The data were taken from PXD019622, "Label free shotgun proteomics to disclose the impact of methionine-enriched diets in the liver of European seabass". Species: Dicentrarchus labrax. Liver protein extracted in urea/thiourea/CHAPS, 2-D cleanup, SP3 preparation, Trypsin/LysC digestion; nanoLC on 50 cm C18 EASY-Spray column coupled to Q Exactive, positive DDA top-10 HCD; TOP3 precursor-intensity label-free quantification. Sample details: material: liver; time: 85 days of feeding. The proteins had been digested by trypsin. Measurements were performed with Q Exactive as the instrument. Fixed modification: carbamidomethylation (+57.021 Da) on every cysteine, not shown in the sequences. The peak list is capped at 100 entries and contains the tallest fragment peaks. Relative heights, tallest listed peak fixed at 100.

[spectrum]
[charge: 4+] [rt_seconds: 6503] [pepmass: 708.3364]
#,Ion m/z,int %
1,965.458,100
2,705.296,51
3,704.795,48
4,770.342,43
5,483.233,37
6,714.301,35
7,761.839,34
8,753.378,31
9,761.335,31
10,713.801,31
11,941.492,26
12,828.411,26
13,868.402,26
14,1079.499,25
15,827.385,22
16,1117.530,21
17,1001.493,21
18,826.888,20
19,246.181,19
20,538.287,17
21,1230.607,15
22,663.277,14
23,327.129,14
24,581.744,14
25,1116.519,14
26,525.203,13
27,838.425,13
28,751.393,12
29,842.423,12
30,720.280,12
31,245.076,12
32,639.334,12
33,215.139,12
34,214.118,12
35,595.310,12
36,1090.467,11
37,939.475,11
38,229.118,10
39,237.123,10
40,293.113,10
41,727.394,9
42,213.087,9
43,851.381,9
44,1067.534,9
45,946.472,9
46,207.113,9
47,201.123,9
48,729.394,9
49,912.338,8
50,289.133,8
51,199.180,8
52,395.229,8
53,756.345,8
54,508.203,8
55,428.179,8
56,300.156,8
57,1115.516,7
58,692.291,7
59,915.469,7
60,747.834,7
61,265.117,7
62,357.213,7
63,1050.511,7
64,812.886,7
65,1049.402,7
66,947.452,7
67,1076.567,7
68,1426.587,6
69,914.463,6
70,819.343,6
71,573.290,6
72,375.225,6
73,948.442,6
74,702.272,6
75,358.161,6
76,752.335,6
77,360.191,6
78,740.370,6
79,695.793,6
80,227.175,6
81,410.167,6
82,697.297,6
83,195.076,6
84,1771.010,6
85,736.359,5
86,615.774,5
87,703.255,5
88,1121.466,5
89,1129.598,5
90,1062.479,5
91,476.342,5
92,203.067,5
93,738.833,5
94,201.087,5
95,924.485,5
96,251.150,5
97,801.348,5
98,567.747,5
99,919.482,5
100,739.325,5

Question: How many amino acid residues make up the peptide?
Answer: 23 amino acid residues.

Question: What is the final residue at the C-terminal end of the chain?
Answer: K (lysine).

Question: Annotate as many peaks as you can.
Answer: 246.181 (y2); 375.225 (y3); 538.287 (y4); 639.334 (y5); 753.378 (y6); 868.402 (y7); 965.458 (y8); 483.233 (y8^2+); 1079.499 (y9); 289.133 (b2); 912.338 (b7); 1049.402 (b8); 525.203 (b8^2+); 581.744 (b9^2+); 663.277 (b10^2+); 1426.587 (b11); 713.801 (b11^2+); 770.342 (b12^2+); 826.888 (b13^2+); 357.213 (y3-18); 851.381 (y7-17); 947.452 (y8-18); 1062.479 (y9-17); 704.795 (b11-18^2+); 761.335 (b12-18^2+); 199.180 (int. LI-28); 201.123 (int. EV-28); 213.087 (int. PD); 214.118 (int. VN); 215.139 (int. TL); 227.175 (int. LI); 229.118 (int. EV); 237.123 (int. YT-28); 245.076 (int. DE); 251.150 (int. HL); 265.117 (int. YT); 293.113 (int. EY); 327.129 (int. NPD); 428.179 (int. PDNT); 508.203 (int. NTYE); 720.280 (int. PDNTYE); 705.296 (b11-18^2+ isotope); 714.301 (b11^2+ isotope); 761.839 (b12-18^2+ isotope); 827.385 (b13^2+ isotope)

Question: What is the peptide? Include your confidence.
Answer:
1. CKDDEYTHLYTLIVNPDNTYEVK (prob. 99%)

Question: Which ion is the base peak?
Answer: m/z 965.458: y8, the last 8 residues (PDNTYEVK), charge 1+.